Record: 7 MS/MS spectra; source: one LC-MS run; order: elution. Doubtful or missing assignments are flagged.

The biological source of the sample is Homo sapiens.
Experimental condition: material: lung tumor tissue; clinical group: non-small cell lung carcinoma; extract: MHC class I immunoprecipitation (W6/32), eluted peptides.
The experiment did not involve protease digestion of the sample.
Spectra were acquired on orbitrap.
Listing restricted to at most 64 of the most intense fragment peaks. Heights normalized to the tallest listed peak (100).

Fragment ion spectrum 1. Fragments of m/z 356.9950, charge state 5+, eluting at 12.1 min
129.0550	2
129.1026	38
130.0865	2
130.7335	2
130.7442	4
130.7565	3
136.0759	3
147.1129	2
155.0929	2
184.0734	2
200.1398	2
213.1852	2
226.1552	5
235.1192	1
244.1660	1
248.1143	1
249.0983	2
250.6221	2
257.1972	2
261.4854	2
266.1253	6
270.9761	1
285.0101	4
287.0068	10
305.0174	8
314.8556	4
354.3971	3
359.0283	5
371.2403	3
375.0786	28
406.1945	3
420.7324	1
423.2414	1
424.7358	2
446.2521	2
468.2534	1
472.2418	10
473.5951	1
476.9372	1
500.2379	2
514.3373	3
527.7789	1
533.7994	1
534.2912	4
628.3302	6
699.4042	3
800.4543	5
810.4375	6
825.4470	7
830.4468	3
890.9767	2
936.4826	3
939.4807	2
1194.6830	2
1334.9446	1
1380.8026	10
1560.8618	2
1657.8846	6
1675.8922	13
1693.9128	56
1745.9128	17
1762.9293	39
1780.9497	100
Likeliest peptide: HQPHKVTQYKKGKDS 99%
Peaks accounted for:
- 136.0759: immonium Y
- 248.1143: b_2-H2O
- 249.0983: b_2-NH3
- 250.6221: b_4 2+
- 266.1253: b_2
- 406.1945: y_4
- 468.2534: y_8-H2O 2+
- 472.2418: a_4
- 473.5951: y_12 3+
- 500.2379: b_4
- 527.7789: y_9 2+
- 534.2912: y_5
- 628.3302: b_5
- 810.4375: b_7-H2O
- 825.4470: y_7
- 890.9767: prec 2+
- 936.4826: y_8-NH3
- 939.4807: b_8-NH3
- 1560.8618: b_13
- 1657.8846: b_14-H2O
- 1675.8922: b_14
- 1780.9497: prec

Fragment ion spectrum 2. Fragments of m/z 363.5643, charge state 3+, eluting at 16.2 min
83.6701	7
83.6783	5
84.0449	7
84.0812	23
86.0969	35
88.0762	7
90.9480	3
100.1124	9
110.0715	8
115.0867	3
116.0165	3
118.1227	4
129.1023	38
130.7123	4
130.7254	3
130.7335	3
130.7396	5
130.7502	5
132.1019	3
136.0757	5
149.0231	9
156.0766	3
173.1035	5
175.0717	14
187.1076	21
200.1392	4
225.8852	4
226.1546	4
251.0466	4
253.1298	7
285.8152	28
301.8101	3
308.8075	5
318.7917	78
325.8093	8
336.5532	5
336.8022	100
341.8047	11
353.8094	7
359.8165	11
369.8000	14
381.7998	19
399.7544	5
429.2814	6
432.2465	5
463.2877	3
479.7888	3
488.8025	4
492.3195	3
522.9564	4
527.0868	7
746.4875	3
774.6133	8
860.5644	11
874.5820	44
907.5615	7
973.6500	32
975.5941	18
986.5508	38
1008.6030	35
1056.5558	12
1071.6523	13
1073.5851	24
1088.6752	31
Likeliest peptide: DVKTKRKTL 40%
Peaks accounted for:
- 84.0812: immonium K-NH3
- 86.0969: immonium L/I
- 132.1019: y_1
- 187.1076: a_2
- 429.2814: y_7-NH3 2+
- 746.4875: y_6
- 874.5820: y_7
- 973.6500: y_8
- 1088.6752: prec

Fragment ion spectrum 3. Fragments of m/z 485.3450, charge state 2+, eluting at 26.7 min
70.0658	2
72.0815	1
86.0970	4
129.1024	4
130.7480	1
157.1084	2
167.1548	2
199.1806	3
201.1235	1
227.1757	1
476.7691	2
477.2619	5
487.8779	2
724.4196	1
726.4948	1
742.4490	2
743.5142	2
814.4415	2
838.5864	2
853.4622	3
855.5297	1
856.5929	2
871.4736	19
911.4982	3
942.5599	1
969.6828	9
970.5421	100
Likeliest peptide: LIQKKKVL 55%; alternatively LLKKQKVI 30%
More than one sequence is compatible with the scan.
Peaks accounted for, taking the likeliest candidate:
- 72.0815: immonium V
- 86.0970: immonium L/I
- 199.1806: a_2
- 227.1757: b_2
- 726.4948: y_6-NH3
- 743.5142: y_6
- 838.5864: b_7
- 856.5929: y_7
- 969.6828: prec

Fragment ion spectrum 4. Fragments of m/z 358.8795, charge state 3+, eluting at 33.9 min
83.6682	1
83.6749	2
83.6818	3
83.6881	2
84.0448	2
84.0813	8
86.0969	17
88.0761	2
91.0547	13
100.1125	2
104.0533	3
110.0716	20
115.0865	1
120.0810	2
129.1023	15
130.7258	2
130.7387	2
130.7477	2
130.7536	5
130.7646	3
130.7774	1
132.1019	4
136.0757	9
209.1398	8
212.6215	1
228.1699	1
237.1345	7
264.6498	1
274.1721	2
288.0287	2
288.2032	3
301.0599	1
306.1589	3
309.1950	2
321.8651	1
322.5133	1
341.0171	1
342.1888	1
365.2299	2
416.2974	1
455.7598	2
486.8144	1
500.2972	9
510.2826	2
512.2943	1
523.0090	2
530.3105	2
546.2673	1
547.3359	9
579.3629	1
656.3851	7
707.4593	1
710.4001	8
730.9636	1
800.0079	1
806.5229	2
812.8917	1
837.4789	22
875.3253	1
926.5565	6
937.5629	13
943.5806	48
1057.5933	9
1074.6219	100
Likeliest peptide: HVKYKIRM 99%
Peaks accounted for:
- 84.0813: immonium K-NH3
- 86.0969: immonium L/I
- 104.0533: immonium M
- 110.0716: immonium H
- 136.0757: immonium Y
- 209.1398: a_2
- 237.1345: b_2
- 264.6498: b_4 2+
- 274.1721: y_4 2+
- 306.1589: y_2
- 365.2299: b_3
- 510.2826: b_4-H2O
- 530.3105: y_4-NH3
- 547.3359: y_4
- 656.3851: b_5
- 710.4001: y_5
- 937.5629: y_7
- 1074.6219: prec

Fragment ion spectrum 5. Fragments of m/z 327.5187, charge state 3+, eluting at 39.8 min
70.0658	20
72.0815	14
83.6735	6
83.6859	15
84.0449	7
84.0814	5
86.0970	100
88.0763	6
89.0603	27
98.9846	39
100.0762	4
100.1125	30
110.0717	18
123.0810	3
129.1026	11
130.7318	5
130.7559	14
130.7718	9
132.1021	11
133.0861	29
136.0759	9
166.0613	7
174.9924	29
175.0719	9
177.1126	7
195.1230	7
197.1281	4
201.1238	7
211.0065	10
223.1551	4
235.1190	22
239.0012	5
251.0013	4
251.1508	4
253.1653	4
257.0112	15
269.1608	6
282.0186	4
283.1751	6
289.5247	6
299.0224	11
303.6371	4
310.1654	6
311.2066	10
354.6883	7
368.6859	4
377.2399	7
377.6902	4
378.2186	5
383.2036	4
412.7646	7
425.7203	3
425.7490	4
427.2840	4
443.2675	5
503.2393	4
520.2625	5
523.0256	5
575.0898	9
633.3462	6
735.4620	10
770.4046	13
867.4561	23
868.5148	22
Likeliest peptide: LPHIHNHL 99%
Peaks accounted for:
- 70.0658: immonium P
- 86.0970: immonium L/I
- 110.0717: immonium H
- 132.1021: y_1
- 251.1508: y_2-H2O
- 269.1608: y_2
- 383.2036: y_3
- 425.7203: y_7-NH3 2+
- 503.2393: y_4-NH3
- 520.2625: y_4
- 633.3462: y_5
- 770.4046: y_6
- 867.4561: y_7

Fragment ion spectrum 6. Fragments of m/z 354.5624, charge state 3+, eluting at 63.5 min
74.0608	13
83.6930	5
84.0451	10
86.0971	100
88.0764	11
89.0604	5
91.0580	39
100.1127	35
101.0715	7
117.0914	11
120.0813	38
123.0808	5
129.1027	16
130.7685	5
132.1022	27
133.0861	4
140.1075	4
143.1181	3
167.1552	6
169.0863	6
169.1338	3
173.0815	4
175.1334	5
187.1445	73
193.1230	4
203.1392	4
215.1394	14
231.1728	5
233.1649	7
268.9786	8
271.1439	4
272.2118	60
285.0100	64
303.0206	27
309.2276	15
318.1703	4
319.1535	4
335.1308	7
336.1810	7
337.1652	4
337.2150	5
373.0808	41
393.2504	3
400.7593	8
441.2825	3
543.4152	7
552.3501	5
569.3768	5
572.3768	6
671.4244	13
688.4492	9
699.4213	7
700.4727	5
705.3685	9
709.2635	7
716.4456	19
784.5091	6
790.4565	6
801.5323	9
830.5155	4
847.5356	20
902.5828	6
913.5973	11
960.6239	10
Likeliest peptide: TLFKKIQAL 95%
Peaks accounted for:
- 74.0608: a_1
- 84.0451: immonium Q-NH3
- 86.0971: immonium L/I
- 101.0715: immonium Q
- 120.0813: immonium F
- 132.1022: y_1
- 187.1445: a_2
- 203.1392: y_2
- 215.1394: b_2
- 441.2825: internal KIQA
- 572.3768: y_5
- 700.4727: y_6
- 830.5155: y_7-NH3
- 847.5356: y_7
- 960.6239: y_8

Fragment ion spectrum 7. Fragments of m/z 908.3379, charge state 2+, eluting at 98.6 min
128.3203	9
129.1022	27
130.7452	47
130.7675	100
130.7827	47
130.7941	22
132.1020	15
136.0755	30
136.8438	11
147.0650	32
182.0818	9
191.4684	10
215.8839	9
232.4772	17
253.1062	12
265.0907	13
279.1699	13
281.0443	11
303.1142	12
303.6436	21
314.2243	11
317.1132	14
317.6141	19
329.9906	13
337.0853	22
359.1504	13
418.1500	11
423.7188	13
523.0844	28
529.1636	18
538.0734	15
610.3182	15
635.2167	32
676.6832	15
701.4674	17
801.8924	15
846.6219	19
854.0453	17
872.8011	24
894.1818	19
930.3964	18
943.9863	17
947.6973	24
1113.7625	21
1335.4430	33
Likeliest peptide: none found